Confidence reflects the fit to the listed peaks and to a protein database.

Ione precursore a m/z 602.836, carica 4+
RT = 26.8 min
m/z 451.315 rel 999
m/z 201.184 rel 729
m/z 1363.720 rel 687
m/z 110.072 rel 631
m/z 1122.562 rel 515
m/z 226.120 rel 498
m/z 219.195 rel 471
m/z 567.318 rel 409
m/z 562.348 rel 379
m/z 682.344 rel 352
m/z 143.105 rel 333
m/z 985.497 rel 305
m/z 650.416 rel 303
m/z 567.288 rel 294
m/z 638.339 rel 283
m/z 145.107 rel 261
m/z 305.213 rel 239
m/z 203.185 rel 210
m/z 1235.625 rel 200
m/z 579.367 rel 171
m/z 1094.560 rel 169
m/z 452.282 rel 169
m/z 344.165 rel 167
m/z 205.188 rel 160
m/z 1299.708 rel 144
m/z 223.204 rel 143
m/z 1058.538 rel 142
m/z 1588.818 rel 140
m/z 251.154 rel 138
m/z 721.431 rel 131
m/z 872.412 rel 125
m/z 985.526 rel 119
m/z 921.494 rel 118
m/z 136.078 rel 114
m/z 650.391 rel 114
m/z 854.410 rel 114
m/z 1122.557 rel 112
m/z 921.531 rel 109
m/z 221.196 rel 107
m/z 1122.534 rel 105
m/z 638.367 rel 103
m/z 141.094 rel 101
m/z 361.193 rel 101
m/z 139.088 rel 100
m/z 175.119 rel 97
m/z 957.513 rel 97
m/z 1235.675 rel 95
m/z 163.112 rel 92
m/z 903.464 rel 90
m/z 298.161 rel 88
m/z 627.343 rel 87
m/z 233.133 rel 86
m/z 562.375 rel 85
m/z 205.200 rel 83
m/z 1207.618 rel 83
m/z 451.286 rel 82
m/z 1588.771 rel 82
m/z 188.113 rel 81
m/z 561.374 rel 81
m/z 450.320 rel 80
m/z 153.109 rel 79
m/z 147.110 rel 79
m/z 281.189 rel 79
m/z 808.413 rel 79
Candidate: [iTRAQ8plex]-FDAM[Oxidation]SLHIQPQVAAQK[iTRAQ8plex] - near certain
Formula: C93[13C]14H174N28[15N]2O30S | Calculated mass: 2407.3143 Da | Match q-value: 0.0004 | Organism: Felis catus | Order not shown by the fragments: M4-S5, P10-Q11, V12-A13
Annotation: {"y1": 451.315, "b9": 1363.720, "H immonium": 110.072, "internal QP": 226.120, "b2": 567.318, "y2-NH3": 562.348, "b9++": 682.344, "b6": 985.497, "y3": 650.416, "b3": 638.339, "whole tag": 305.213, "b8": 1235.625, "y2": 579.367, "a7": 1094.560, "b1": 452.282, "b9-CH4SO": 1299.708, "b11": 1588.818, "b5": 872.412, "b6-CH4SO": 921.494, "b5-H2O": 854.410, "b7": 1122.557, "y14++": 921.531, "b5-CH4SO": 808.413}

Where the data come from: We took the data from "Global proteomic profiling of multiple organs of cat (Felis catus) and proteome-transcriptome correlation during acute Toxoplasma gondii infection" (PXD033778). The sample analysed here came from Felis catus. Conditions of this sample: time: 7 days post-infection. Digested with trypsin. Recorded on TripleTOF 5600.